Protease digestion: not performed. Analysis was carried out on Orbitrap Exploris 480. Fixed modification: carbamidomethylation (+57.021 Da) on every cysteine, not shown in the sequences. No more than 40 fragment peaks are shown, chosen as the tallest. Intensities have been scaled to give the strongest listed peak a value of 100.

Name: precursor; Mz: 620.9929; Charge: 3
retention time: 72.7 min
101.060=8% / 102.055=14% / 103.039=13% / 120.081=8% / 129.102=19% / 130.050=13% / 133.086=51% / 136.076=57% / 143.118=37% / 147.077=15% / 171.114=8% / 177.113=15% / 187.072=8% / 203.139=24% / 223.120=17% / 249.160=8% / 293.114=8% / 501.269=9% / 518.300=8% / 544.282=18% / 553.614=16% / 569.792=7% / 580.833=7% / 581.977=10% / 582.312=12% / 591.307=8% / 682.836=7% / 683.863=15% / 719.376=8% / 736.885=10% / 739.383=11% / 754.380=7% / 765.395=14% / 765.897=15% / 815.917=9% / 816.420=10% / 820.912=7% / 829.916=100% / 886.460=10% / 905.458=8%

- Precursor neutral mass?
  1859.957 Da, which is the difference m/z − 1.00728 multiplied by 3.

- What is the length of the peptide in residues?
  Residues: 15.

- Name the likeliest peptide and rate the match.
  ADEKKFWGKYLYEIA, near certain, 99%

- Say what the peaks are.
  [(203.139, "y2 +IA"), (187.072, "b2 +AD"), (719.376, "b6"), (905.458, "b7 +W"), (683.863, "b11²⁺"), (765.395, "b12²⁺ +Y"), (829.916, "b13²⁺ +E"), (886.460, "b14²⁺ +I"), (820.912, "b13-H2O²⁺"), (501.269, "internal DEKK"), (102.055, "imm(E)"), (120.081, "imm(F)"), (136.076, "imm(Y)"), (765.897, "b12²⁺ iso1")]